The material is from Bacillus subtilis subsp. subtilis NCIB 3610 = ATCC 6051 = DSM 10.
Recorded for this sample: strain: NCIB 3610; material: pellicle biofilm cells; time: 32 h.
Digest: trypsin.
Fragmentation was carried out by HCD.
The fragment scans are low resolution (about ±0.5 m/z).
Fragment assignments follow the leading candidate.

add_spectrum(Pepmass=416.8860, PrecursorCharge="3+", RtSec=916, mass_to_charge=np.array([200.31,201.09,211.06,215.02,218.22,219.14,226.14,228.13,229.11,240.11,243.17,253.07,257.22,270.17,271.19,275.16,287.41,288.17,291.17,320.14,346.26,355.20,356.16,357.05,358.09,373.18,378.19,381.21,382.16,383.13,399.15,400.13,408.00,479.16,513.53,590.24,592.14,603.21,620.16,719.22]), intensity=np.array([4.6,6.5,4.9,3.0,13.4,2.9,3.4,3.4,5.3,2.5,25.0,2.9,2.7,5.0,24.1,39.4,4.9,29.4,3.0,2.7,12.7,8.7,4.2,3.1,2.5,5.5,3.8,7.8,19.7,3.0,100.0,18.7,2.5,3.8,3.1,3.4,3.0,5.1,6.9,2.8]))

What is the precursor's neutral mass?
That works out to 1247.636 Da: (m/z − 1.00728) × 3.

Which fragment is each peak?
{"243.17": "a3", "271.19": "b3", "382.16": "b4-H2O", "378.19": "y4", "479.16": "y5", "291.17": "y3"}

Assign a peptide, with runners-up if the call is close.
AKAEIEQTSSGK - almost certain, 99%

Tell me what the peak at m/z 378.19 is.
m/z 378.19, ion y4, the last 4 residues (SSGK), charge 1+.

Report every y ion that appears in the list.
y3, y4 and y5.

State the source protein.
DNA gyrase subunit A (gyrA, P05653), residues 245 to 256.